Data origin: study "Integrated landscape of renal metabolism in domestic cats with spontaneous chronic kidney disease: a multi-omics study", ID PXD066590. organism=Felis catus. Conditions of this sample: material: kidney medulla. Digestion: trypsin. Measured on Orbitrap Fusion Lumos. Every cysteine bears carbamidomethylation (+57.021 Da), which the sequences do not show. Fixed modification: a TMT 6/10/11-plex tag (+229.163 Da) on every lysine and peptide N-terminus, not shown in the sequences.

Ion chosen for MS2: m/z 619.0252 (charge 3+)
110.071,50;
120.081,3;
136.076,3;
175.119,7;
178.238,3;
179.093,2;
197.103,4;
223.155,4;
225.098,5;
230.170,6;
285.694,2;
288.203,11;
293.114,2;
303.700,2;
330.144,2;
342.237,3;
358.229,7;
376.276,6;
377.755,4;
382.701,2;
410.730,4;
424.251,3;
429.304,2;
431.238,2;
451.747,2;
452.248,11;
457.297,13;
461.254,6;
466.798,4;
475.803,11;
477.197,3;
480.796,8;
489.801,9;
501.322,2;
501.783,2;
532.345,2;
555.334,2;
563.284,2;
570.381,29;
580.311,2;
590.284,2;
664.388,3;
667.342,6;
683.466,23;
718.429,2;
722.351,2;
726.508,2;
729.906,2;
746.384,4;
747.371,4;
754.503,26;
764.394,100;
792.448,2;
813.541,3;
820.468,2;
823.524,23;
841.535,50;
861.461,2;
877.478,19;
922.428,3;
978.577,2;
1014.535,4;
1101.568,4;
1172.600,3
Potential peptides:
  QVLIASHLPSYELR (confidence 99%)
Modified residues: only the fixed ones; Mass error: -1.5 ppm; Matched intensity: 81%; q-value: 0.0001; Order not fixed by the main ion series: Y11-E12
Fragment ions:
Imm-H	110.07
Imm-Y	136.08
y1	175.12
SH-CO internal	197.10
SH internal	225.10
tag ion	230.17
y2	288.20
YE internal	293.11
b1	358.23
y6²⁺	382.70
a2	429.30
b2	457.30
PSYE internal	477.20
b7-H2O²⁺	480.80
b7²⁺	489.80
y4-NH3	563.28
b3	570.38
y4	580.31
PSYEL internal	590.28
y5	667.34
b4	683.47
a5	726.51
y6-H2O	746.38
y6-NH3	747.37
b5	754.50
y6	764.39
a6	813.54
b6-H2O	823.52
b6	841.54
y7	877.48
y8	1014.54
y9	1101.57
y10	1172.60